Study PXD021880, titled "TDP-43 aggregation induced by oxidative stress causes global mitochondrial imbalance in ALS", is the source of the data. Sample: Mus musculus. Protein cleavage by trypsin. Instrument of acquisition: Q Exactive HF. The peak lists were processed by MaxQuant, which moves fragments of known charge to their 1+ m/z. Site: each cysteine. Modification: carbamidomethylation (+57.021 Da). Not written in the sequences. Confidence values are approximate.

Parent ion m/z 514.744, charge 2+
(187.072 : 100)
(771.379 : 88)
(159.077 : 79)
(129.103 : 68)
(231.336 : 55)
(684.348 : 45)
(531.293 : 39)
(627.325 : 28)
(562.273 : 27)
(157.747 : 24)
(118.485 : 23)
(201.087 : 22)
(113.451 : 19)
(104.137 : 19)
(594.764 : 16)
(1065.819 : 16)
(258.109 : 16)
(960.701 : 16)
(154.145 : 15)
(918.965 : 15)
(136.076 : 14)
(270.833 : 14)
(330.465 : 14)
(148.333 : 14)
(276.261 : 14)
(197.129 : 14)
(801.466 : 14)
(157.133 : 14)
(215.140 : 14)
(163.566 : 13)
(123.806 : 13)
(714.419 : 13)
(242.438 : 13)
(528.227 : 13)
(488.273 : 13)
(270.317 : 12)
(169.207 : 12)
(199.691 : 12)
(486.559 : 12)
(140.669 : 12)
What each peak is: {"y5": 627.33, "y6": 684.35, "y7": 771.38, "b2": 187.07, "b3": 258.11, "a2": 159.08}
Possible identities:
#1 DAASGSFFAR 90%
Modified residues: none; Formula: C45H65N13O15; Calculated mass: 1027.4723 Da; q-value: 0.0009; Measured neutral mass: 1027.473 Da